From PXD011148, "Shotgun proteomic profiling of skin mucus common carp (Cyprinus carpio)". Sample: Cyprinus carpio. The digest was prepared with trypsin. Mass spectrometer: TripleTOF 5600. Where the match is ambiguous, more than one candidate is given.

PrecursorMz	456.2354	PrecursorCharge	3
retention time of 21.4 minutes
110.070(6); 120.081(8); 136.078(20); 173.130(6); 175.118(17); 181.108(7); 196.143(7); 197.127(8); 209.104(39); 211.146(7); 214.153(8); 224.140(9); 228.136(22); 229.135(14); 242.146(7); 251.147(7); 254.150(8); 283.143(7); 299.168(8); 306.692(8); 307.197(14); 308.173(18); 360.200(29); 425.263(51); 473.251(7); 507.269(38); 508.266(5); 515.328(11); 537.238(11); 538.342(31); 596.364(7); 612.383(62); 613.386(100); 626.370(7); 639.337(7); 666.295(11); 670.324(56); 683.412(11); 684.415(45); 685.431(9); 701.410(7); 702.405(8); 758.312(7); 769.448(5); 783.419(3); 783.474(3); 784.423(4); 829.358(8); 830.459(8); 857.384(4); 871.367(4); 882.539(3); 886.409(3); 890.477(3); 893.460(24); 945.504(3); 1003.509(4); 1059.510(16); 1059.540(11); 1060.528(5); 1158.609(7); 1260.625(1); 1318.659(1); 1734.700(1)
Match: AHVGGDEYIHLR, probability 0.99
Bond coverage: 8 of 11
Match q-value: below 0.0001
Order not shown by the fragments: A1-H2, H10-L11
Matched peaks:
| m/z | ion |
|---|---|
| 110.07 | imm H |
| 136.08 | imm Y |
| 175.12 | y1 |
| 181.11 | a2 |
| 209.10 | b2 |
| 308.17 | b3 |
| 425.26 | y3 |
| 473.25 | y7^2 |
| 537.24 | b6 |
| 538.34 | y4 |
| 666.30 | b7 |
| 701.41 | y5 |
| 829.36 | b8 |
| 830.46 | y6 |
| 1059.51 | y9 |
| 1158.61 | y10 |